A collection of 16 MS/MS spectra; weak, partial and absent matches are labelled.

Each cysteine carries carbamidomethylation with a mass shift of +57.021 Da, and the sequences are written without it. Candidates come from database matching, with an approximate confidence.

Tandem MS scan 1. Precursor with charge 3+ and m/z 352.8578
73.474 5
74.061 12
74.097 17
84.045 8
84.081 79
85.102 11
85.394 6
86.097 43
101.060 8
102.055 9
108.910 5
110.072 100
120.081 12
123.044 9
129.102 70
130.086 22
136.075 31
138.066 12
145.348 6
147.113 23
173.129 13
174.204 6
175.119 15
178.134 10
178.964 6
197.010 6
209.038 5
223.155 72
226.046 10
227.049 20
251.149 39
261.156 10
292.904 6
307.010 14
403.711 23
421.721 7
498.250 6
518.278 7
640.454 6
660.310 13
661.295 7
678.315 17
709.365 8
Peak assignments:
mz,ion
147.113,y1 +K
74.061,y1++
261.156,y2 +N
709.365,y5 +YRE
403.711,y6++ +P
251.149,b2 +HI
129.102,y1-H2O
130.086,y1-NH3
223.155,a2
660.310,PYREN internal
84.045,Imm-E-H2O
84.081,Imm-K-NH3
86.097,Imm-L/I
102.055,Imm-E
110.072,Imm-H
136.075,Imm-Y
Top candidate: HIPYRENK (90%)

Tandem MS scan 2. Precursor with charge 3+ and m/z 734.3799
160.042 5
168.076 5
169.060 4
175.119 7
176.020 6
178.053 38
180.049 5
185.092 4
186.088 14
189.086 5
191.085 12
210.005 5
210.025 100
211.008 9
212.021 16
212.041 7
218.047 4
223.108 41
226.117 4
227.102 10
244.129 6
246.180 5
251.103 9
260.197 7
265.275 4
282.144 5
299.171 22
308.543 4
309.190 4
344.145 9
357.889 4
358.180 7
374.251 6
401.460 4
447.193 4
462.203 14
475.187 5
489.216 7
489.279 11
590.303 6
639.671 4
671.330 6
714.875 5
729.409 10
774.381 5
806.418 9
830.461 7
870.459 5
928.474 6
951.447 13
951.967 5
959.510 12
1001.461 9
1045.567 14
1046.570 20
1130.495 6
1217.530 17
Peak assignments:
mz,ion
260.197,y2 +LK
729.409,y7
830.461,y8 +T
959.510,y9 +E
806.418,y15++
870.459,y16++ +K
462.203,b4
590.303,b5 +K
774.381,b7 +PS
191.085,a2
Top candidate: SMKDKPSPQDKETPEVSGLK (90%)

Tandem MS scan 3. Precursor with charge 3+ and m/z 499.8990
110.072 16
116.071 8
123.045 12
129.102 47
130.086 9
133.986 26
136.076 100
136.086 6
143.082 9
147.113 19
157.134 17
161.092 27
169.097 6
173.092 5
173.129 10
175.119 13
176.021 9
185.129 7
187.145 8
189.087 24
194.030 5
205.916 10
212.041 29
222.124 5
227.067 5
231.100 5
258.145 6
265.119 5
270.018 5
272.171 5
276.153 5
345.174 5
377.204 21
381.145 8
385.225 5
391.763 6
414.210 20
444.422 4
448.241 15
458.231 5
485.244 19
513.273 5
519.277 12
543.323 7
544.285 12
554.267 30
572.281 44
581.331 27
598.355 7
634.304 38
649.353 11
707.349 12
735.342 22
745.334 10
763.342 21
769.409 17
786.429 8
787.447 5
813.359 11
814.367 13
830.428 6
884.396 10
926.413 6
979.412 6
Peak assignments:
mz,ion
147.113,y1 +K
276.153,y2 +E
377.204,y3 +T
448.241,y4 +A
519.277,y5 +A
634.304,y6 +D
763.342,y7 +E
926.413,y8 +Y
414.210,b3 +RQE
485.244,b4 +A
572.281,b5 +S
735.342,b6 +Y
979.412,b8 +ED
129.102,y1-H2O
130.086,y1-NH3
258.145,y2-H2O
745.334,y7-H2O
554.267,b5-H2O
544.285,a5
707.349,a6
143.082,AA internal
173.092,AT internal
231.100,TE internal
136.076,Imm-Y
Top candidate: RQEASYEDAATEK (99%)

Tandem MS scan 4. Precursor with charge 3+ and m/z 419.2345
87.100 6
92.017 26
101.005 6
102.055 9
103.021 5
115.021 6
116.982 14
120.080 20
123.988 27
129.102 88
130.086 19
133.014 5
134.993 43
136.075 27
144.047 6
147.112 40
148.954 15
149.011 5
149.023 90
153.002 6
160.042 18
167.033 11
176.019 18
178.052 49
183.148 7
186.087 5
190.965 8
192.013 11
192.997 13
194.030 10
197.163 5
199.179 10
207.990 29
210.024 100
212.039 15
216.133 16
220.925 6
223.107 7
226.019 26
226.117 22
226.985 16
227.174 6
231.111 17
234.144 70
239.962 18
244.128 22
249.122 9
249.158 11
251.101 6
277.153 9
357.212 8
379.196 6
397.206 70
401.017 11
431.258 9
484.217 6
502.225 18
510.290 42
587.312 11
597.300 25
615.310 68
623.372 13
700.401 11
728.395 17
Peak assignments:
mz,ion
147.112,y1 +K
234.144,y2 +S
397.206,y3 +Y
510.290,y4 +I
623.372,y5 +L
129.102,y1-H2O
130.086,y1-NH3
216.133,y2-H2O
379.196,y3-H2O
502.225,b4-H2O
615.310,b5-H2O
728.395,b6-H2O
102.055,a1
249.122,a2
357.212,DKI internal
120.080,Imm-F
136.075,Imm-Y
Top candidate: EFDKILIYSK (99%)

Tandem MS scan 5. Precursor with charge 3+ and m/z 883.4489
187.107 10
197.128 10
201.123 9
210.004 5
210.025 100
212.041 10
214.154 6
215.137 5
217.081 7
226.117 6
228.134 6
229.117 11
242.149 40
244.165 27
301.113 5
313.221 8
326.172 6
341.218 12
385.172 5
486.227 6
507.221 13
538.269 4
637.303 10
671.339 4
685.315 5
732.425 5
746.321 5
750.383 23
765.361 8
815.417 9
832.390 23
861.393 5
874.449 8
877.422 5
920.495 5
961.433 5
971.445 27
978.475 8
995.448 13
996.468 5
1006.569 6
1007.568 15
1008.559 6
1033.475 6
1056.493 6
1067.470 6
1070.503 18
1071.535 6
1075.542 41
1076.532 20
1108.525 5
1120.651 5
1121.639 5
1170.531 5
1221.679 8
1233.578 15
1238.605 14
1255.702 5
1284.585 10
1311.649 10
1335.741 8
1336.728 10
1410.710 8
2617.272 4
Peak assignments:
mz,ion
244.165,y2 +PK
750.383,y6
1075.542,y9 +PVE
538.269,y9++
1238.605,y10 +Y
242.149,b3 +GAI
341.218,b4 +V
1311.649,b14
1410.710,b15 +V
1033.475,y19-NH3++
214.154,a3
313.221,a4
301.113,AGGD internal
326.172,PVE internal
507.221,PFFD internal
Top candidate: GAIVPQKETSAGGDVYPVEPFFDPK (90%)

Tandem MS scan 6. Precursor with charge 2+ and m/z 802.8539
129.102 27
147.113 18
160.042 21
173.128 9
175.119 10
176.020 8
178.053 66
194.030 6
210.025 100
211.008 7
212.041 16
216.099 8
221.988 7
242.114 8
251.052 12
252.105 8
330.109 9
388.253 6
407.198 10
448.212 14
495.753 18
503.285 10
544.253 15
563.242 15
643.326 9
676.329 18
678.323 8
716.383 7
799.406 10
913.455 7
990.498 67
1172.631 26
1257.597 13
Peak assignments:
mz,ion
147.113,y1 +K
407.198,y3 +ME
544.253,y4 +H
643.326,y5 +V
799.406,y7 +GV
913.455,y8 +N
1257.597,y11 +SQE
129.102,y1-H2O
330.109,b3-H2O
Top candidate: ESMSQENGVVHMEK (99%)

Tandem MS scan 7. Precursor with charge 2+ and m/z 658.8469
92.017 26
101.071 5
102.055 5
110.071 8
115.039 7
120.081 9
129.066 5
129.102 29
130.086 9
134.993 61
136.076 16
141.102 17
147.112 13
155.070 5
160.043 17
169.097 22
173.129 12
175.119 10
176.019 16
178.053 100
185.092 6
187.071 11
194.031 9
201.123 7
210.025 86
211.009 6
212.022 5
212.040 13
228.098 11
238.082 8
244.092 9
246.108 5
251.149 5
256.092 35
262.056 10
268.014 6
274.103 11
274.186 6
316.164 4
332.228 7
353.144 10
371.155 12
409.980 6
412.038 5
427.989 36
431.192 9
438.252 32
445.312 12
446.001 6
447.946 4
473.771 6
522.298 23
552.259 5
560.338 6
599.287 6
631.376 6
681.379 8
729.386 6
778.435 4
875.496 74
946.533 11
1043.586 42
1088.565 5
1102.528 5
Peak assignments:
mz,ion
147.112,y1 +K
332.228,y3 +GK
445.312,y4 +I
560.338,y5 +D
631.376,y6 +A
875.496,y8 +PF
438.252,y8++
946.533,y9 +A
473.771,y9++
1043.586,y10 +P
522.298,y10++
187.071,b2 +[+42.0106]-GS
274.103,b3 +S
371.155,b4 +P
129.102,y1-H2O
130.086,y1-NH3
256.092,b3-H2O
353.144,b4-H2O
246.108,a3
316.164,APF internal
431.192,PFAD internal
120.081,Imm-F
Top candidate: [+42.0106]-GSSPAPFADIGKK (99%)

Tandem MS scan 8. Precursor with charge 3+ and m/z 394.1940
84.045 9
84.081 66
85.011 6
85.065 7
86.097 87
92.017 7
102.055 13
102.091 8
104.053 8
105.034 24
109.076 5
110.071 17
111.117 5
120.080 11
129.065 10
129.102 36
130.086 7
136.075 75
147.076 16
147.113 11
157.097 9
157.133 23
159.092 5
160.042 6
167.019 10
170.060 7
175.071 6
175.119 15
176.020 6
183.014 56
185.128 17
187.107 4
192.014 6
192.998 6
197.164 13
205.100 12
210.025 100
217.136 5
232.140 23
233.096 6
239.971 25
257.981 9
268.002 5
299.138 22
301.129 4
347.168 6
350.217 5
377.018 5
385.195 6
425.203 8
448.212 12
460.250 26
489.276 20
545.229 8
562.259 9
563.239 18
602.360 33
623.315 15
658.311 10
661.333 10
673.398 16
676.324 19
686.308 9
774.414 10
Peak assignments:
mz,ion
147.113,y1 +K
425.203,y3 +YD
562.259,y4 +H
661.333,y5 +V
774.414,y6 +L
175.071,b2 +SS
129.102,y1-H2O
130.086,y1-NH3
545.229,y4-NH3
147.076,a2
350.217,LVH internal
84.081,Imm-K-NH3
86.097,Imm-L/I
104.053,Imm-M
110.071,Imm-H
136.075,Imm-Y
Top candidate: SSTMLVHYDK (99%)

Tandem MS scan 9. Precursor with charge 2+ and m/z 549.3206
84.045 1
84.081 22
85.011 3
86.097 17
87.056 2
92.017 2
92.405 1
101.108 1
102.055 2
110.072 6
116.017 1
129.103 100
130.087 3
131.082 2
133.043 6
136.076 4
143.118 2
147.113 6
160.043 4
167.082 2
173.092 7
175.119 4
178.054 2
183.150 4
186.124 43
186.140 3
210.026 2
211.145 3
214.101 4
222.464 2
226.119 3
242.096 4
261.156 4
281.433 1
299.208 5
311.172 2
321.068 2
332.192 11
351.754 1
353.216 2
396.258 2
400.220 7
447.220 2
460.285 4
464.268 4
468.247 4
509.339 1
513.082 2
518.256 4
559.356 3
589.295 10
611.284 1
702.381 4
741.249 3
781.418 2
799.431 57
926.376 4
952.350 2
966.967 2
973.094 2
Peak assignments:
mz,ion
147.113,y1 +K
261.156,y3 +GG
332.192,y4 +A
447.220,y5 +D
518.256,y6 +A
589.295,y7 +A
702.381,y8 +I
799.431,y9 +P
400.220,y9++
464.268,y10++ +K
299.208,b3 +LGK
396.258,b4 +P
509.339,b5 +I
129.103,y1-H2O
130.087,y1-NH3
186.124,y2-H2O
781.418,y9-H2O
143.118,a2
353.216,PIAA internal
468.247,PIAAD internal
84.081,Imm-K-NH3
86.097,Imm-L/I
101.108,Imm-K
Top candidate: LGKPIAADAGGK (99%)

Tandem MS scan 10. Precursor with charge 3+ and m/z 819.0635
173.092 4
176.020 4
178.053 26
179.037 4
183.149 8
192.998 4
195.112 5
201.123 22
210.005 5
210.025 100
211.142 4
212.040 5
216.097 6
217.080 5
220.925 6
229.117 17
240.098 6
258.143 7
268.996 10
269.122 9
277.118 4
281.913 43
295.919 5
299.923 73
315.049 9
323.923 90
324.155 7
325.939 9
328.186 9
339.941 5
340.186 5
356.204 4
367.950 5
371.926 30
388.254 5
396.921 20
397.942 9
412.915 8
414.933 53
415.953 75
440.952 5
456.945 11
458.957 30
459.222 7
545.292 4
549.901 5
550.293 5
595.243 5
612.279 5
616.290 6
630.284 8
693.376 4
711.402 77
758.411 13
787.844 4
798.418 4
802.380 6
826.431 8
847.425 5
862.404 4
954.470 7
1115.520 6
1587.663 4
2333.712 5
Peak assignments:
mz,ion
388.254,y3 +LQK
711.402,y6 +PPE
356.204,y6++
826.431,y7 +D
269.122,b3 +NGP
630.284,b6 +PYT
258.143,y2-NH3
612.279,b6-H2O
Top candidate: NGPPYTPLEFEQQQDPPELQK (90%)

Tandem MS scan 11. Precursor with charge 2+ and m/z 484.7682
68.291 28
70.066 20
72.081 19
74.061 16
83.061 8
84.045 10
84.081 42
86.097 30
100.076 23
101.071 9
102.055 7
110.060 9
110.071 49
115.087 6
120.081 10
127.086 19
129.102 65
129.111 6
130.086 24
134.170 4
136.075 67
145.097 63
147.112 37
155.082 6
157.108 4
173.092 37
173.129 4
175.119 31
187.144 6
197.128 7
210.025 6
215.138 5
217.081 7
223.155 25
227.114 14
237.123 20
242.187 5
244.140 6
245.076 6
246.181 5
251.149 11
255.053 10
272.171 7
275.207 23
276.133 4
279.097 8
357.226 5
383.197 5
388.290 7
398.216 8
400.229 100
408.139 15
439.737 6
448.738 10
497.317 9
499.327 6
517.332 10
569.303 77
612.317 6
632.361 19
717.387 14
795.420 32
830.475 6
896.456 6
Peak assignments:
mz,ion
175.119,y1 +R
400.229,y3 +PQ
612.317,y5 +PD
244.140,b2 +SR
357.226,b3 +I
569.303,b5 +PD
157.108,y1-H2O
227.114,b2-NH3
70.066,Imm-P
84.045,Imm-Q-NH3
86.097,Imm-L/I
101.071,Imm-Q
Top candidate: SRIPDPQR (80%); or something unlisted (20%)

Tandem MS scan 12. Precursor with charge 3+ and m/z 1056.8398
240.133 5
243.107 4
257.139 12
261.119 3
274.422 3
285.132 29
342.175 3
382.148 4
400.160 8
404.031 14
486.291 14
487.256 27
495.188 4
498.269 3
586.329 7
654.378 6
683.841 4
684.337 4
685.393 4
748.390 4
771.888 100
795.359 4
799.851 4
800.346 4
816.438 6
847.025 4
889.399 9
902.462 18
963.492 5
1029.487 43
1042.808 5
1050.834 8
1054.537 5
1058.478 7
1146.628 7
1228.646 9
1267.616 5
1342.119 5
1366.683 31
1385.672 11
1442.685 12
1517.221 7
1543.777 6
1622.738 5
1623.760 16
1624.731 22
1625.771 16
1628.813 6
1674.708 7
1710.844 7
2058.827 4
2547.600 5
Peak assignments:
mz,ion
487.256,y4
586.329,y5 +V
685.393,y6 +V
816.438,y7 +M
1054.537,y9 +TH
1366.683,y12 +PSQ
683.841,y12++
1710.844,y15 +SEK
1442.685,y27++
285.132,b2 +HF
400.160,b3 +D
495.188,b9++
1674.708,b16
382.148,b3-H2O
257.139,a2
1050.834,precursor-H2O+++
684.337,y12++ 13C
Top candidate: HFDGSEDNSLAATLSEKPSQTHMVVPSQR (90%)

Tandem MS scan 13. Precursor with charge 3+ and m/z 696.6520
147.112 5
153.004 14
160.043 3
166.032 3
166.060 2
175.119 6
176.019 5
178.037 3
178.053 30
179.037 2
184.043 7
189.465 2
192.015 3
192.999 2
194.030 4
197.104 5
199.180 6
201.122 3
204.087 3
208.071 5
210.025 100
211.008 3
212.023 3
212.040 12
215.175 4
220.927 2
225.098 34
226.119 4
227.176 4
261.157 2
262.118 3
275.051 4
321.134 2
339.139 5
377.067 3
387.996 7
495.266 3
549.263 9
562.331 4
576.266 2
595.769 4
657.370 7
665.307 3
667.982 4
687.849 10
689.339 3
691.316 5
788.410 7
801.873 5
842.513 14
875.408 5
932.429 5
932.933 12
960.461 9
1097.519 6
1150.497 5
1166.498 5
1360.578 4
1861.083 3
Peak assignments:
mz,ion
175.119,y1 +R
657.370,y5
788.410,y6 +M
960.461,y8 +GD
1097.519,y9 +H
549.263,y9++
801.873,y14++
875.408,y15++ +F
932.429,y16++ +N
225.098,b2 +SH
339.139,b3 +N
321.134,b3-H2O
197.104,a2
Top candidate: SHNFTVSSMHGDMPQKER (90%)

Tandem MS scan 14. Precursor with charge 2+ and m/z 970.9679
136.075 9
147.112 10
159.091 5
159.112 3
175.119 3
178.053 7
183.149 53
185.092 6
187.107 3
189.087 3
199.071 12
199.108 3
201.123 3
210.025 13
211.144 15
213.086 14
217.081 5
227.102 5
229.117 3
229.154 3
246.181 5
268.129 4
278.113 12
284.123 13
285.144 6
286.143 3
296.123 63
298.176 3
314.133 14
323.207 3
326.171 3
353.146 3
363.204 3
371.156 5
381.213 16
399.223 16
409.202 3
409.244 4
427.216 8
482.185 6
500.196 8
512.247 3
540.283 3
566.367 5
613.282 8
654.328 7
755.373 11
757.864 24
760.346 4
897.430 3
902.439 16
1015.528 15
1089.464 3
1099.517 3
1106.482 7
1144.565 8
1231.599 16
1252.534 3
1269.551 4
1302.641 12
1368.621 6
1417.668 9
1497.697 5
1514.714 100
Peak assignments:
mz,ion
147.112,y1 +K
246.181,y2 +V
409.244,y3 +Y
540.283,y4 +M
654.328,y5 +N
755.373,y6 +T
902.439,y7 +F
1015.528,y8 +L
1144.565,y9 +E
1231.599,y10 +S
1302.641,y11 +A
1417.668,y12 +D
1514.714,y13 +P
757.864,y13++
217.081,b2 +ES
314.133,b3 +P
427.216,b4 +I
229.154,y2-NH3
1497.697,y13-NH3
897.430,y16-H2O++
199.071,b2-H2O
296.123,b3-H2O
409.202,b4-H2O
189.087,a2
286.143,a3
399.223,a4
183.149,PI-CO internal
185.092,SP internal
211.144,PI internal
213.086,PD internal
284.123,PDA internal
298.176,SPI internal
326.171,IPD internal
371.156,PDAS internal
500.196,PDASE internal
613.282,PDASEL internal
136.075,Imm-Y
Top candidate: ESPIPDASELFTNMYVK (99%)

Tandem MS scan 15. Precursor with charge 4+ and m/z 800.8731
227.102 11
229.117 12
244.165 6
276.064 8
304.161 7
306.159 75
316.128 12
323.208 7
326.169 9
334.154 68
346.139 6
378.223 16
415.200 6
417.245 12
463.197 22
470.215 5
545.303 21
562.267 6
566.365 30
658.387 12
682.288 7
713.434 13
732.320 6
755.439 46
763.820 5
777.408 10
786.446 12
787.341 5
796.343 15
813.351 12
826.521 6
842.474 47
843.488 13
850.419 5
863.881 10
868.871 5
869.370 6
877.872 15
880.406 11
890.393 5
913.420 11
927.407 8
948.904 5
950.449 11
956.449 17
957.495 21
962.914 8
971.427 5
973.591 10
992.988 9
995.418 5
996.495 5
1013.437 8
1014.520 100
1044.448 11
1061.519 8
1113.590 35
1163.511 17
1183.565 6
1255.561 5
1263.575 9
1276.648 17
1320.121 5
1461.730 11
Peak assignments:
mz,ion
304.161,y2 +ER
417.245,y3 +L
545.303,y4 +Q
658.387,y5 +L
755.439,y6 +P
378.223,y6++
842.474,y7 +S
957.495,y8 +D
1014.520,y9 +G
1113.590,y10 +V
1276.648,y11 +Y
1461.730,y13 +GQ
850.419,y15++ +HT
992.988,y18++ +GID
1061.519,y19++ +H
1183.565,y21++ +DE
1263.575,y22++ +C
1320.121,y23++ +I
880.406,y23+++
956.449,y25+++ +EV
334.154,b2 +FW
463.197,b3 +E
562.267,b4 +V
962.914,b16++
1044.448,b17++ +Y
306.159,a2
229.117,EV internal
276.064,CD internal
316.128,WE internal
415.200,WEV internal
Top candidate: FWEVICDEHGIDHTGQYVGDSPLQLER (99%)

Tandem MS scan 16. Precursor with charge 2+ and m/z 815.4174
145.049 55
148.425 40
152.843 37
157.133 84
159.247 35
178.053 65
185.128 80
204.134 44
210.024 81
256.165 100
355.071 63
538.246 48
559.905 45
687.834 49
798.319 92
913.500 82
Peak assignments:
mz,ion
204.134,y2 +GK
913.500,y8
687.834,y12++
185.128,b2 +AI
256.165,b3 +A
157.133,a2
Top candidate: AIAACTETIETHKGK (90%)

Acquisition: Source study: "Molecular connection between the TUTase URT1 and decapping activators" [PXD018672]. In terms of species, the sample is from Arabidopsis thaliana. Enzyme: trypsin.